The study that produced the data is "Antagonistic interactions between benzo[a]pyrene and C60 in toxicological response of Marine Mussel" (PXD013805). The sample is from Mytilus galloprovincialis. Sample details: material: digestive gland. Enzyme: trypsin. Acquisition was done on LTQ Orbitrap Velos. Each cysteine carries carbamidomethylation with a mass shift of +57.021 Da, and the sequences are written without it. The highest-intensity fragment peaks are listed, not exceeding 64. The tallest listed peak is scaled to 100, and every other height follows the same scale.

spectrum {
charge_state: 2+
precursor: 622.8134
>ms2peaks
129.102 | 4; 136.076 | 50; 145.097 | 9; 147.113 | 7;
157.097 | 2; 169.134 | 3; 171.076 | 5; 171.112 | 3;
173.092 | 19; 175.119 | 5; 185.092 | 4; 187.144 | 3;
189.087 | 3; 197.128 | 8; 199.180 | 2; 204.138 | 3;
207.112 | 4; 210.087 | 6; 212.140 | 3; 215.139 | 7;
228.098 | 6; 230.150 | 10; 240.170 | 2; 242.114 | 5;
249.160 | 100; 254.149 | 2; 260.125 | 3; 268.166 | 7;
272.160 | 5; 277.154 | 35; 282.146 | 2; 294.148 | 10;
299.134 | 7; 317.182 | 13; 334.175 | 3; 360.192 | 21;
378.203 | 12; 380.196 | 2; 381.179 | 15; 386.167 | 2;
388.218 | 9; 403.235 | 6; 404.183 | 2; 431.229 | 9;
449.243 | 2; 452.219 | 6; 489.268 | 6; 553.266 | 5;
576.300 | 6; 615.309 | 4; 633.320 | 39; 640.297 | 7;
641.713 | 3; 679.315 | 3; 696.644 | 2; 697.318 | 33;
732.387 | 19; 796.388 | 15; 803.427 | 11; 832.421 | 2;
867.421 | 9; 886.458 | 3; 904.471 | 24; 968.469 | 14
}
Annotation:
y1 +K: 147.113
y2 +M(+15.99): 294.148
y3 +S: 381.179
y4 +A: 452.219
y5 +T: 553.266
y6 +S: 640.297
y7 +G: 697.318
y8 +V: 796.388
y9 +A: 867.421
y10 +T: 968.469
b2 +YL: 277.154
b3 +T: 378.203
b4 +A: 449.243
y1-H2O: 129.102
y2-CH4SO: 230.150
y3-CH4SO: 317.182
y4-CH4SO: 388.218
y5-CH4SO: 489.268
y6-CH4SO: 576.300
y7-CH4SO: 633.320
y7-H2O: 679.315
y8-CH4SO: 732.387
y9-CH4SO: 803.427
y10-CH4SO: 904.471
b3-H2O: 360.192
b4-H2O: 431.229
a2: 249.160
int(TA-CO): 145.097
int(VG): 157.097
int(ST-H2O): 171.076
int(AV): 171.112
int(TA): 173.092
int(LT-CO): 187.144
int(ST): 189.087
int(LT-H2O): 197.128
int(LT): 215.139
int(STA-H2O): 242.114
int(TAV-H2O): 254.149
int(STA): 260.125
int(TAV): 272.160
imm Y: 136.076
Match: YLTAVGSTASM(+15.99)K (confidence 0.99)
Modified residues: oxidation on M11 | Elemental formula: C53H89N13O19S | Theoretical neutral mass: 1243.6118 Da | Mass error: +0.3 ppm | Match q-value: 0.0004 | Neutral mass: 1243.612 Da